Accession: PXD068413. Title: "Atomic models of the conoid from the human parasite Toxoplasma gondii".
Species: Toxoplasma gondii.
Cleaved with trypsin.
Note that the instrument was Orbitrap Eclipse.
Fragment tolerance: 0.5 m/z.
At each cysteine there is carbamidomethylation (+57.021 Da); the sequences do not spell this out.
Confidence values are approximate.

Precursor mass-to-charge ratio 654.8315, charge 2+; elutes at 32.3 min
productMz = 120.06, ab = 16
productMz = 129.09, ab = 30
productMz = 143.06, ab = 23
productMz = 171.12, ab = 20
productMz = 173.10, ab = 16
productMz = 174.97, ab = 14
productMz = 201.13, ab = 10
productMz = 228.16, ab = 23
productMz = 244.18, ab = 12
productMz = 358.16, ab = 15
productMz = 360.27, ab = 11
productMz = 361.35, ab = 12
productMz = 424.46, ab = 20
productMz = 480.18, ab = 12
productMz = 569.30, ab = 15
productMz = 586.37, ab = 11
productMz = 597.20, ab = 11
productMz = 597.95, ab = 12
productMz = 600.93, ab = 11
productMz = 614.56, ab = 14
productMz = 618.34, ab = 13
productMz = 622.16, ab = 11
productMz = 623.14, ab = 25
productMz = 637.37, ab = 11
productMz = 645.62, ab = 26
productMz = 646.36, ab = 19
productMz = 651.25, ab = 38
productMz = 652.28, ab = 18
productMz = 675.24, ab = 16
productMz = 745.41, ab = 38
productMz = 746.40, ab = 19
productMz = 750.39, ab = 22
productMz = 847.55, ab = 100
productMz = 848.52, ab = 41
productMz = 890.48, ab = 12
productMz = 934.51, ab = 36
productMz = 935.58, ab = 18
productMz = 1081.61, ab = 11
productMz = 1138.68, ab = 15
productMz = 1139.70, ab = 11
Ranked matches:
  AVGFSPVGASSSSR (0.99)
PTMs: none
Precursor error: +1.1 ppm
Order not fixed by the main ion series: A1-V2, G8-S13
Identified fragments:
productMz = 120.06, ab = 16, label = imm. F
productMz = 129.09, ab = 30, label = ?
productMz = 143.06, ab = 23, label = a2+
productMz = 171.12, ab = 20, label = b2+
productMz = 173.10, ab = 16, label = ?
productMz = 174.97, ab = 14, label = y1+
productMz = 201.13, ab = 10, label = ?
productMz = 228.16, ab = 23, label = b3+
productMz = 244.18, ab = 12, label = y2-H2O+
productMz = 358.16, ab = 15, label = ?
productMz = 360.27, ab = 11, label = ?
productMz = 361.35, ab = 12, label = ?
productMz = 424.46, ab = 20, label = y9++
productMz = 480.18, ab = 12, label = ?
productMz = 569.30, ab = 15, label = ?
productMz = 586.37, ab = 11, label = ?
productMz = 597.20, ab = 11, label = ?
productMz = 597.95, ab = 12, label = ?
productMz = 600.93, ab = 11, label = ?
productMz = 614.56, ab = 14, label = ?
productMz = 618.34, ab = 13, label = ?
productMz = 622.16, ab = 11, label = ?
productMz = 623.14, ab = 25, label = ?
productMz = 637.37, ab = 11, label = ?
productMz = 645.62, ab = 26, label = ?
productMz = 646.36, ab = 19, label = ?
productMz = 651.25, ab = 38, label = y7+
productMz = 652.28, ab = 18, label = y7+ isotope
productMz = 675.24, ab = 16, label = ?
productMz = 745.41, ab = 38, label = ?
productMz = 746.40, ab = 19, label = ?
productMz = 750.39, ab = 22, label = y8+
productMz = 847.55, ab = 100, label = y9+
productMz = 848.52, ab = 41, label = y9+ isotope
productMz = 890.48, ab = 12, label = ?
productMz = 934.51, ab = 36, label = y10+
productMz = 935.58, ab = 18, label = y10+ isotope
productMz = 1081.61, ab = 11, label = y11+
productMz = 1138.68, ab = 15, label = y12+
productMz = 1139.70, ab = 11, label = y12+ isotope